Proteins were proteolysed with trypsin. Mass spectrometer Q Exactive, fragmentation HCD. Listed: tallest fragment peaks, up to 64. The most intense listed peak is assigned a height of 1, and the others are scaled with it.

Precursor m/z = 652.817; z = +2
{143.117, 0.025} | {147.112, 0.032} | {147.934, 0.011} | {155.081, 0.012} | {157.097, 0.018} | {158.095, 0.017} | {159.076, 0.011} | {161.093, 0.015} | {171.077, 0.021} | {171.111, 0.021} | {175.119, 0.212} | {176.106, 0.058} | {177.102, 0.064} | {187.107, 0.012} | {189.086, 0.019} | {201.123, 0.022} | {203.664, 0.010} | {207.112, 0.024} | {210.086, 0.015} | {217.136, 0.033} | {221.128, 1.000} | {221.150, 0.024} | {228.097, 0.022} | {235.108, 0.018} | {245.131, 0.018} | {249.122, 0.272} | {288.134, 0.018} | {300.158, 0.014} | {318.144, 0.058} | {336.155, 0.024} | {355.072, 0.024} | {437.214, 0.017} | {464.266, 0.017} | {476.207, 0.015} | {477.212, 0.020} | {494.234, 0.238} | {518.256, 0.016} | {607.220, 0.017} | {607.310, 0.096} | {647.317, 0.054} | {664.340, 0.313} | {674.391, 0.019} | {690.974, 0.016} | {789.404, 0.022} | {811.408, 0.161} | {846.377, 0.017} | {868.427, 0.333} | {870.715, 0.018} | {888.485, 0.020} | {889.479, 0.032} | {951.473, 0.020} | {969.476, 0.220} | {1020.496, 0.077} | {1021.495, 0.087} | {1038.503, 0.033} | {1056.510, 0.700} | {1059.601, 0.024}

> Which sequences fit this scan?
TFSTGFGIGFDR
Est. probability: 99%

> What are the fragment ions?
internal-GI-CO 143.117
y1-NH3 158.095
internal-TG 159.076
internal-ST-CO 161.093
internal-ST-H2O 171.077
internal-GI 171.111
y1 175.119
internal-ST 189.086
internal-FS-CO 207.112
a2 221.128
internal-FS 235.108
b2 249.122
b3-H2O 318.144
b3 336.155
y3 437.214
b5-H2O 476.207
y4-NH3 477.212
y6-NH3 647.317
y6 664.340
b8 811.408
b9 868.427
y9-H2O 951.473
y9 969.476
y10-H2O 1038.503
y10 1056.510